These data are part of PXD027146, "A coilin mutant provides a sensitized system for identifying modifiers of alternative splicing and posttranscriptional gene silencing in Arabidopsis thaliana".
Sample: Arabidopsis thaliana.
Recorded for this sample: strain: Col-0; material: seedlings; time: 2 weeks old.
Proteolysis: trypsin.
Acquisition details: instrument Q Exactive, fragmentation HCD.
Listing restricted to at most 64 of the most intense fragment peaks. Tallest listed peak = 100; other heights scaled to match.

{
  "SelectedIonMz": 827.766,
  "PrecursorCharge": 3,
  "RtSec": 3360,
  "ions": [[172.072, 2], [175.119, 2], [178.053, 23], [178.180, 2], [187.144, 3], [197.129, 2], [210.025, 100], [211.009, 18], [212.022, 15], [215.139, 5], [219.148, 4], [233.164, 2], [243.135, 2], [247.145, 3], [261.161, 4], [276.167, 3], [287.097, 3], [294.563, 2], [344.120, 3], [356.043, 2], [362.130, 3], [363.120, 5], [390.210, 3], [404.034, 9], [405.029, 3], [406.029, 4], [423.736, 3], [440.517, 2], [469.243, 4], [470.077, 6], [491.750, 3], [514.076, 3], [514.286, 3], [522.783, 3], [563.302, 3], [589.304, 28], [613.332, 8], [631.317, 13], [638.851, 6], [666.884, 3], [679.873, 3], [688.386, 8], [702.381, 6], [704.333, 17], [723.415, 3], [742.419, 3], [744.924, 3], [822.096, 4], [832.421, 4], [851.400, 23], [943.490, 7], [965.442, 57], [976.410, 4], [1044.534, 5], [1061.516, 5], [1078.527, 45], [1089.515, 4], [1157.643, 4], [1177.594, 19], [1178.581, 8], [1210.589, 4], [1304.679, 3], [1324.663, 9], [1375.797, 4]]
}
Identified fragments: 175.119: y1, 276.167: y2, 390.210: y3, 589.304: y5, 704.333: y6, 851.400: y7, 965.442: y8, 1078.527: y9, 1177.594: y10, 1324.663: y11, 362.130: b4, 631.317: b6, 943.490: b9, 1044.534: b10, 522.783: b10++, 1157.643: b11, 1304.679: b12, 702.381: b13++, 1061.516: y9-NH3, 287.097: b3-H2O, 344.120: b4-H2O, 822.096: parent-NH3+++, 187.144: internal TL-CO, 197.129: internal TL-H2O, 215.139: internal TL, 219.148: internal FV-CO, 233.164: internal LF-CO, 247.145: internal FV, 261.161: internal LF
Peptide matches:
- (carb)-SSSGLRPSKTLFVINFDAQNTR | 85%
- other | 15%
Modifications: carbamylation on the N-terminus | Calculated mass: 2480.2772 Da | Intensity explained: 51% | Backbone bonds with an ion: 14 of 21 | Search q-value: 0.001 | Residues whose order the peaks leave open: S1-G4, L5-R6, P7-K9, A18-Q19